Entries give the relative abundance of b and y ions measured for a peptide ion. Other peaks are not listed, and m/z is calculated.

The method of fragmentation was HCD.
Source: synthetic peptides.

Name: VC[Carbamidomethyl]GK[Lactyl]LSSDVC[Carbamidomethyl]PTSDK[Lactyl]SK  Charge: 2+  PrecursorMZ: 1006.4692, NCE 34
BEGIN PEAKS
147.11(6%) <y1>
234.14(9%) <y2>
317.13(41%) <b3>
434.26(25%) <y3>
549.29(14%) <y4>
636.32(25%) <y5>
834.42(100%) <y7>
END PEAKS

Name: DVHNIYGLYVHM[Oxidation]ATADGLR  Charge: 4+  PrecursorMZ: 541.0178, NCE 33
BEGIN PEAKS
175.12(20%) <y1>
215.10(1%) <b2>
266.15(1%) <y5++>
288.20(5%) <y2>
345.22(63%) <y3>
352.16(31%) <b3>
400.19(18%) <b7++>
425.71(1%) <y8++>
460.25(23%) <y4>
466.20(100%) <b4>
494.24(67%) <y9++>
528.26(1%) <y14+++>
531.29(28%) <y5>
543.77(19%) <y10++>
544.26(9%) <b14+++>
579.29(85%) <b5>
625.30(35%) <y11++>
632.34(18%) <y6>
649.66(2%) <y17+++>
656.33(1%) <b11++>
681.85(8%) <y12++>
703.37(40%) <y7>
710.36(43%) <y13++>
729.85(2%) <b12++>
742.35(8%) <b6>
765.36(2%) <b13++>
791.89(5%) <y14++>
799.37(32%) <b7>
850.41(30%) <y8>
851.41(11%) <b15++>
905.45(2%) <y16++>
912.46(7%) <b8>
987.47(26%) <y9>
1086.54(5%) <y10>
1174.59(1%) <b10>
1249.60(2%) <y11>
END PEAKS

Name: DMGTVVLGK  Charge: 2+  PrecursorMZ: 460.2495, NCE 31
BEGIN PEAKS
147.11(80%) <y1>
204.13(48%) <y2>
247.07(27%) <b2>
258.18(2%) <y5++>
304.10(7%) <b3>
317.22(45%) <y3>
402.74(1%) <y8++>
405.14(2%) <b4>
416.29(23%) <y4>
504.21(1%) <b5>
515.36(15%) <y5>
616.40(10%) <y6>
673.42(100%) <y7>
804.46(1%) <y8>
END PEAKS

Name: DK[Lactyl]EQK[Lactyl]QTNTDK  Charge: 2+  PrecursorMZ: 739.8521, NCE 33
BEGIN PEAKS
147.11(39%) <y1>
262.14(24%) <y2>
316.15(60%) <b2>
363.19(28%) <y3>
445.19(26%) <b3>
477.23(21%) <y4>
573.25(20%) <b4>
578.28(37%) <y5>
706.34(27%) <y6>
906.45(26%) <y7>
1116.52(100%) <b8>
1163.55(66%) <y9>
END PEAKS

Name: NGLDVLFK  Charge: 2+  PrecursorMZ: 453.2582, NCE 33
BEGIN PEAKS
147.11(51%) <y1>
172.07(39%) <b2>
285.16(13%) <b3>
294.18(99%) <y2>
367.73(1%) <y6++>
400.18(3%) <b4>
407.27(54%) <y3>
499.25(1%) <b5>
506.33(32%) <y4>
621.36(100%) <y5>
734.44(13%) <y6>
791.47(27%) <y7>
END PEAKS

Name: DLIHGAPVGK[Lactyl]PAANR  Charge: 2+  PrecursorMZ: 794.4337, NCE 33
BEGIN PEAKS
175.12(5%) <y1>
229.12(13%) <b2>
289.16(1%) <y2>
342.20(2%) <b3>
360.20(2%) <y3>
431.24(1%) <y4>
479.26(14%) <b4>
491.28(3%) <y9++>
526.80(2%) <y10++>
528.29(18%) <y5>
536.28(20%) <b5>
579.32(7%) <b11++>
607.32(25%) <b6>
614.84(2%) <b12++>
623.84(41%) <y12++>
680.38(4%) <y13++>
704.37(1%) <b7>
728.40(2%) <y6>
736.92(2%) <y14++>
785.43(13%) <y7>
803.44(3%) <b8>
860.46(1%) <b9>
884.49(3%) <y8>
981.55(100%) <y9>
1052.58(22%) <y10>
1060.58(5%) <b10>
1109.61(76%) <y11>
1228.67(1%) <b12>
1246.67(20%) <y12>
1299.71(1%) <b13>
1359.75(1%) <y13>
1413.75(1%) <b14>
END PEAKS

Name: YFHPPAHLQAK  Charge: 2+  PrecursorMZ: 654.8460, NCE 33
BEGIN PEAKS
147.11(13%) <y1>
218.15(8%) <y2>
311.14(1%) <b2>
346.21(3%) <y3>
357.17(2%) <b6++>
382.72(4%) <y7++>
425.70(4%) <b7++>
431.25(22%) <y8++>
448.20(56%) <b3>
459.29(4%) <y4>
499.78(12%) <y9++>
546.27(2%) <b9++>
596.35(5%) <y5>
642.30(1%) <b5>
667.39(4%) <y6>
713.34(2%) <b6>
764.44(18%) <y7>
850.40(4%) <b7>
861.49(100%) <y8>
963.48(3%) <b8>
998.55(5%) <y9>
1091.54(2%) <b9>
END PEAKS

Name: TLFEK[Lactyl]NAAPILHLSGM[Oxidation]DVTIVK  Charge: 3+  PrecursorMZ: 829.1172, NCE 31
BEGIN PEAKS
147.11(18%) <y1>
215.14(100%) <b2>
246.18(24%) <y2>
359.27(7%) <y3>
362.21(24%) <b3>
403.21(3%) <b6++>
411.23(3%) <y7++>
438.73(1%) <b7++>
460.31(21%) <y4>
491.25(9%) <b4>
559.38(17%) <y5>
664.87(2%) <y12++>
691.37(4%) <b5>
721.41(1%) <y13++>
769.93(46%) <y14++>
805.41(2%) <b6>
805.45(15%) <y15++>
840.97(10%) <y16++>
878.47(11%) <y8>
897.99(44%) <y17++>
906.47(2%) <b16++>
965.50(37%) <y9>
998.05(8%) <y18++>
1062.57(8%) <y19++>
1078.58(16%) <y10>
1136.11(11%) <y20++>
1157.62(1%) <b10>
1215.64(8%) <y11>
1328.72(4%) <y12>
1538.86(14%) <y14>
1680.94(1%) <y16>
END PEAKS